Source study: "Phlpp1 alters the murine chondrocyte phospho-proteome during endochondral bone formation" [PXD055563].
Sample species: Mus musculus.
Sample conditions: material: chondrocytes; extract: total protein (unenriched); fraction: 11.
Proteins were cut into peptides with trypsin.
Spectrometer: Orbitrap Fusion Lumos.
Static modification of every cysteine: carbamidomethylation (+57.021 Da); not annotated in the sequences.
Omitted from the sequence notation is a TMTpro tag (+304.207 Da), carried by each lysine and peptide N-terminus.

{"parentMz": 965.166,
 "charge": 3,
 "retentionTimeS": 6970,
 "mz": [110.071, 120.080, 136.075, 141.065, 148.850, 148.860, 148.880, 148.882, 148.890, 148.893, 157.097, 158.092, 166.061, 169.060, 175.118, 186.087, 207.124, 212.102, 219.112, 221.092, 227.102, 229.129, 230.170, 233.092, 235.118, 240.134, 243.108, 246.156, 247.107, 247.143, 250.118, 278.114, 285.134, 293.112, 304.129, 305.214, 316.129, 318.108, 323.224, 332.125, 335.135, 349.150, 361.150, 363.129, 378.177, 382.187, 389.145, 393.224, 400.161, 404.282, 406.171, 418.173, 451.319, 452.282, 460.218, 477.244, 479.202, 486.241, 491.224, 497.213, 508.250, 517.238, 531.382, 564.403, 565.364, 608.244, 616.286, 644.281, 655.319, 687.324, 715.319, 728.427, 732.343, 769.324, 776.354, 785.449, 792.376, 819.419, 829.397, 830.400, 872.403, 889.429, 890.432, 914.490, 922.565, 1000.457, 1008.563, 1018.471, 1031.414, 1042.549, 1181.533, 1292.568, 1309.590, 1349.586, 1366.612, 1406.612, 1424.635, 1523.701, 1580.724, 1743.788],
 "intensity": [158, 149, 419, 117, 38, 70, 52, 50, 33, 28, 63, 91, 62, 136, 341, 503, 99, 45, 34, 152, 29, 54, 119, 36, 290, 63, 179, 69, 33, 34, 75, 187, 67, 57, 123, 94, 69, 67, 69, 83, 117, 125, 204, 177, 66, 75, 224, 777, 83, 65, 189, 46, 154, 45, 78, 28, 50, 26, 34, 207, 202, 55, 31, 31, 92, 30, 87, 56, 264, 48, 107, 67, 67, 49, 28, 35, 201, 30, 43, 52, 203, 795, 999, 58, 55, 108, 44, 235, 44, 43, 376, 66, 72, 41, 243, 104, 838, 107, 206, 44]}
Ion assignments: y1+ at 175.118; y15++ at 819.419; b1+ at 452.282; b2+ at 565.364; b3+ at 728.427; b4+ at 785.449; b5+ at 914.490; b6+ at 1042.549; y1-NH3+ at 158.092; y4-NH3+ at 486.241; imm F at 120.080; imm Y at 136.075; whole tag at 305.214
Candidates: {"FLYGEQVDGTAFVIFGVQDGDRR": "good, 90%"}
Modifications: only the fixed ones
Chemical formula: C125[13C]7H198N32[15N]2O39
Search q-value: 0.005
Species: Bos taurus
Precursor neutral mass: 2892.476 Da